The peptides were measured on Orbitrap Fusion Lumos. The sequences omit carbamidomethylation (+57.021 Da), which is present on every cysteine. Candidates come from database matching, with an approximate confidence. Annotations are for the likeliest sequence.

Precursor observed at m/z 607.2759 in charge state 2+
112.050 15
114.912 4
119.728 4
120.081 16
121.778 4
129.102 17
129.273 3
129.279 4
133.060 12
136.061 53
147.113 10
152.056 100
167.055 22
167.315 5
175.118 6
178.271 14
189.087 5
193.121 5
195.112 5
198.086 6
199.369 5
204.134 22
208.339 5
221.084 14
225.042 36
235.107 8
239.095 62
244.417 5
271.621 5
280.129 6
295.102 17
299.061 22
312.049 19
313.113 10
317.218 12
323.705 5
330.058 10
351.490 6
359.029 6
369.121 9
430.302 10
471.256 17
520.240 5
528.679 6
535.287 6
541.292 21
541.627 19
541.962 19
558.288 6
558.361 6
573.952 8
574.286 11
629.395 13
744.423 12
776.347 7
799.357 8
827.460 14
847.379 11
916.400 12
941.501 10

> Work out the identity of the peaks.
y1: 147.113
y2: 204.134
y3: 317.218
y4: 430.302
y5: 558.361
y6: 629.395
y7: 744.423
y9^2+: 520.240
y1-18: 129.102
y8-98: 827.460
y9-98: 941.501
y9-98^2+: 471.256
b8-98: 799.357
precursor-98^2+: 558.288

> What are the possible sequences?
SSNT(+79.97)DAQLLGK, probability 95%

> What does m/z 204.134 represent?
The m/z 204.134 peak is y2, meaning the last 2 residues (GK), charge 1+.

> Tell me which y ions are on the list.
y1, y2, y3, y4, y5, y6, y7 and y9.

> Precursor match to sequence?
Calculation gives m/z 607.2767, hence an error of -1.2 ppm.